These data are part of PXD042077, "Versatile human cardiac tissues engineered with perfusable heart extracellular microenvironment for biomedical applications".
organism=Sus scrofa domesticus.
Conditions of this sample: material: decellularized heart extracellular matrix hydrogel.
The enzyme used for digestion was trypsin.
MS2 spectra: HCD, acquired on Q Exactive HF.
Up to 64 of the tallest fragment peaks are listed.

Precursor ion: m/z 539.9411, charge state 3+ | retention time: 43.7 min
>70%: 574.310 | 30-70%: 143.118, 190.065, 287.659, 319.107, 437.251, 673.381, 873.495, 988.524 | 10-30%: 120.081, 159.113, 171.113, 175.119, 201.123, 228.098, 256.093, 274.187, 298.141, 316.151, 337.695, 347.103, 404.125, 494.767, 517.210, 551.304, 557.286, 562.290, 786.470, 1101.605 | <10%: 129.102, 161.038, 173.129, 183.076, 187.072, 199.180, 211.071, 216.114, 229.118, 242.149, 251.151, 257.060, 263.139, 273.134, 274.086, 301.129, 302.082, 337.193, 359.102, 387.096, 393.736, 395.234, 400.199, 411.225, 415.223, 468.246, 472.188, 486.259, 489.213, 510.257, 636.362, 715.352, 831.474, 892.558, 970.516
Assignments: 175.12 (y(1)), 274.19 (y(2)), 437.25 (y(3)), 574.31 (y(4)), 287.66 (y(4)++), 673.38 (y(5)), 337.19 (y(5)++), 786.47 (y(6)), 393.74 (y(6)++), 873.50 (y(7)), 988.52 (y(8)), 494.77 (y(8)++), 1101.61 (y(9)), 551.30 (y(9)++), 636.36 (y(11)++), 347.10 (b(2)), 404.13 (b(3)), 517.21 (b(4)), 557.29 (y(4)-NH3), 970.52 (y(8)-H2O), 190.07 (a(1)), 319.11 (a(2)), 489.21 (a(4)), 143.12 (internal-GL-CO), 171.11 (internal-GL), 173.13 (internal-SL-CO), 187.07 (internal-EG), 201.12 (internal-SL), 229.12 (internal-ID), 263.14 (internal-YV), 273.13 (internal-HY-CO), 298.14 (internal-IDS-H2O), 301.13 (internal-HY), 316.15 (internal-IDS), 400.20 (internal-VHY)
Match: (+57.02)-C(+57.02)EGLIDSLVHYVR
Match confidence: fairly high
Other contenders: C(+57.02)E(+57.02)GLIDSLVHYVR [very low]
Share of listed intensity explained: 78% | Bond coverage: 11 of 12